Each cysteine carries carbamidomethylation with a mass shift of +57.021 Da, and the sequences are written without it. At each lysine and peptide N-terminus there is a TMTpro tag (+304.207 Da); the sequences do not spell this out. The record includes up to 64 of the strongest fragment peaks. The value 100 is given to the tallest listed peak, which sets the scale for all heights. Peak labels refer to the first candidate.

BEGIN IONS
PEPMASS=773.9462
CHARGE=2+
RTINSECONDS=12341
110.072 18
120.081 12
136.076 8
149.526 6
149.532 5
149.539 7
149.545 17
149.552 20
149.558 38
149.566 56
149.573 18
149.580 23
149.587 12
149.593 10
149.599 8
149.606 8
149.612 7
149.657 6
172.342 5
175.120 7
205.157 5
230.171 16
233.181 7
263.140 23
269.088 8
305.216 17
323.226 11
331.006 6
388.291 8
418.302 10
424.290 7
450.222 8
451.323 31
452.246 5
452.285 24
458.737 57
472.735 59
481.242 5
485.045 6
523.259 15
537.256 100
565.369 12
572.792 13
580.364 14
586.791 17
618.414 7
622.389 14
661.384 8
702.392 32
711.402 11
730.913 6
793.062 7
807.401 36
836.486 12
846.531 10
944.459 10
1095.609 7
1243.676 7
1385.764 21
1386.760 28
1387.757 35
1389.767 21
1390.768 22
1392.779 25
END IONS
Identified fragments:
m/z 451.323: y1 +K
m/z 580.364: y2 +E
m/z 711.402: y3 +M
m/z 1095.609: y7
m/z 452.285: b1 +F
m/z 565.369: b2 +L
m/z 622.389: b3 +G
m/z 836.486: b5 +VD
m/z 424.290: a1
m/z 120.081: imm F
m/z 305.216: whole tag
Putative peptide: FLGVDMEK, 90%
Precursor mass error: +3.7 ppm
Intensity explained: 15%
Cleavages seen: 6 of 7
Protein's organism: Mus musculus
Neutral mass: 1545.878 Da
Residues whose order the peaks leave open: V4-D5

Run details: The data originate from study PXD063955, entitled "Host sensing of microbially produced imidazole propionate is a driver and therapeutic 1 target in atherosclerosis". Sample origin: Mus musculus. Protease: trypsin. Spectra from Orbitrap Fusion, fragmentation method HCD.